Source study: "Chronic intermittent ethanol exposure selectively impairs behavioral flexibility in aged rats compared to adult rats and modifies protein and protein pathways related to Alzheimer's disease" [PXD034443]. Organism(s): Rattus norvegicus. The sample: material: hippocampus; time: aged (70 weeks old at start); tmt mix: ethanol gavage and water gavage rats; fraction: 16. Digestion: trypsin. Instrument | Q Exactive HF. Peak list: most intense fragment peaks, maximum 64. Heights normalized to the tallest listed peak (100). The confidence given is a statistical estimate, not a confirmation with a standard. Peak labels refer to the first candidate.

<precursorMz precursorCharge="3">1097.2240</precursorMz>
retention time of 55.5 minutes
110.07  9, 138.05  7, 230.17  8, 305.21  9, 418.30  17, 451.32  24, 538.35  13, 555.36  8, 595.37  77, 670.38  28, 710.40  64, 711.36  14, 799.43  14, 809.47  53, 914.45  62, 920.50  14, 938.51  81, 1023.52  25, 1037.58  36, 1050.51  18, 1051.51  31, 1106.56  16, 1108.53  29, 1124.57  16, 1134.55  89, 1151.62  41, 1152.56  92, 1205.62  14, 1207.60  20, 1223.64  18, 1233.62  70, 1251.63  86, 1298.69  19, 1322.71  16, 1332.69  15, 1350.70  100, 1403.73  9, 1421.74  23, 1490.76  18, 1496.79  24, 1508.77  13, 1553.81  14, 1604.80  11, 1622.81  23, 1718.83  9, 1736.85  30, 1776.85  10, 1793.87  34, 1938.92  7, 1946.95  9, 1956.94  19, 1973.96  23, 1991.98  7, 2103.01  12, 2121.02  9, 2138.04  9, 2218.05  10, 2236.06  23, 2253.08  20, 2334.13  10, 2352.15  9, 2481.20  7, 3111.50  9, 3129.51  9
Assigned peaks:
ion	m/z
y1	451.32
y2	538.35
y3	595.37
y4	710.40
y5	809.47
y6	938.51
y7	1037.58
y8	1151.62
y9	1298.69
y11	1496.79
y12	1553.81
b1	418.30
b2	555.36
b3	670.38
b4	799.43
b5	914.45
b6	1051.51
b7	1152.56
b8	1251.63
b9	1350.70
b10	1421.74
b11	1508.77
b12	1622.81
b13	1736.85
b14	1793.87
b16	1991.98
b18	2253.08
b19	2352.15
b20	2481.20
y6-H2O	920.50
b7-H2O	1134.55
b8-H2O	1233.62
b9-H2O	1332.69
b10-H2O	1403.73
b11-H2O	1490.76
b12-H2O	1604.80
b13-H2O	1718.83
b14-NH3	1776.85
b16-H2O	1973.96
b17-H2O	2121.02
b18-NH3	2236.06
b19-H2O	2334.13
a6	1023.52
a7	1124.57
a8	1223.64
a9	1322.71
immonium H	110.07
cleaved tag	305.21
Possible peptides:
* [TMTpro]-LHDEDHTVVASNNGPTFNVEVDGSK[TMTpro], 99%
Mods: a TMTpro tag on the N-terminus and a TMTpro tag on K25
Chemical formula: C129[13C]14H223N35[15N]4O49
Error: -0.2 ppm
Backbone bonds with an ion: 23 of 24
Species: Rattus norvegicus
Precursor neutral mass: 3288.650 Da
Residues whose order the peaks leave open: P15-T16